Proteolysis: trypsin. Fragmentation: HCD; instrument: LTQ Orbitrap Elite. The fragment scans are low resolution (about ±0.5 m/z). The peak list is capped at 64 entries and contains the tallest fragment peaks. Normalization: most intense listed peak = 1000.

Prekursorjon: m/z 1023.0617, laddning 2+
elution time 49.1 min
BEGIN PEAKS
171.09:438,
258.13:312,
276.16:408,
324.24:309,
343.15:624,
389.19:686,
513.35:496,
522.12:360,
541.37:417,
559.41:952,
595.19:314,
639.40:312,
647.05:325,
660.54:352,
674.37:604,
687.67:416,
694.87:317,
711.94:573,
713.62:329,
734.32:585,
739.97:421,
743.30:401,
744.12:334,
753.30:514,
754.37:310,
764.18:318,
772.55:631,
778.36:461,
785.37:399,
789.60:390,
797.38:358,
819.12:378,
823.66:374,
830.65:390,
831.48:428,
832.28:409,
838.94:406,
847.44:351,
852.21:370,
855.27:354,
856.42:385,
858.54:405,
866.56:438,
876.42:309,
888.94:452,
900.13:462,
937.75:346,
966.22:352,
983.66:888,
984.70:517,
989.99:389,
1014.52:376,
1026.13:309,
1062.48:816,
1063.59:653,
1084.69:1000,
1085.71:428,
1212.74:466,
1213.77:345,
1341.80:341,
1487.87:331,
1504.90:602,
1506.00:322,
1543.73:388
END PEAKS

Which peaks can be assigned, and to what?
  276.16 y2 +EK
  389.19 y3 +I
  559.41 y5 +GI
  674.37 y6 +D
  983.66 y9 +PVL
  1084.69 y10 +T
  1212.74 y11 +K
  1341.80 y12 +E
  1504.90 y13 +Y
  171.09 b2 +GI
  541.37 b6
  984.70 y9 isotope
  1085.71 y10 isotope
  1213.77 y11 isotope
  1506.00 y13 isotope

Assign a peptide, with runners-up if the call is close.
#1 GIVDGVYEKTPVLDGIIEK: 0.99

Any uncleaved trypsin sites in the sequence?
Total missed: 1 (after K9).

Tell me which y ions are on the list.
y2, y3, y5, y6, y9, y10, y11, y12 and y13.

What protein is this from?
Transcription antitermination protein NusB (nusB, B8I3B0, Ruminiclostridium cellulolyticum), residues 47 to 65.